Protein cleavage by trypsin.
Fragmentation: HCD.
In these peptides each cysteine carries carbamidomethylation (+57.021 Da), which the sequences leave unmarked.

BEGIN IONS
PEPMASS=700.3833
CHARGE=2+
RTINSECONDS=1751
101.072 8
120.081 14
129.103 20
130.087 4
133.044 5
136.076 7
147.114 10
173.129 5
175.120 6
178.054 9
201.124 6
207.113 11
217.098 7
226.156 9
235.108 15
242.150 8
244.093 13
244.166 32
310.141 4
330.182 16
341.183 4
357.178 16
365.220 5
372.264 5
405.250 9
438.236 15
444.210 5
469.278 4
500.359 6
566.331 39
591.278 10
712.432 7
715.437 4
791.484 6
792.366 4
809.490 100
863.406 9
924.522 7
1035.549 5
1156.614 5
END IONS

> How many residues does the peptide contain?
12 residues long.

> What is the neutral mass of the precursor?
From (m/z − 1.00728) × 2 we get 1398.752 Da.

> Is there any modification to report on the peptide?
Yes, the peptide bears deamidation on N8.

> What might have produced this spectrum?
FSLQDPPN(deam)KKPK
Probability correct: 99%

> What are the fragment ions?
101.07 [imm. Q], 120.08 [imm. F], 129.10 [y1-H2O], 130.09 [y1-NH3], 147.11 [y1], 173.13 [int. SL-CO], 201.12 [int. SL], 207.11 [a2], 217.10 [b2-H2O], 226.16 [y2-H2O], 235.11 [b2], 242.15 [int. LQ], 244.09 [int. QD], 244.17 [y2], 310.14 [int. DPP], 330.18 [b3-H2O], 341.18 [int. PN(deam)K], 357.18 [int. LQD], 372.26 [y3], 405.25 [y7++], 438.24 [int. PPN(deam)K], 444.21 [int. SLQD], 469.28 [int. PN(deam)KK], 500.36 [y4], 566.33 [int. PPN(deam)KK], 591.28 [b5], 712.43 [y6], 809.49 [y7], 924.52 [y8], 1035.55 [y9-NH3], 1156.61 [b10]

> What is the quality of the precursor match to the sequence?
Taking 700.3826 as the calculated m/z, the error equals +1.0 ppm.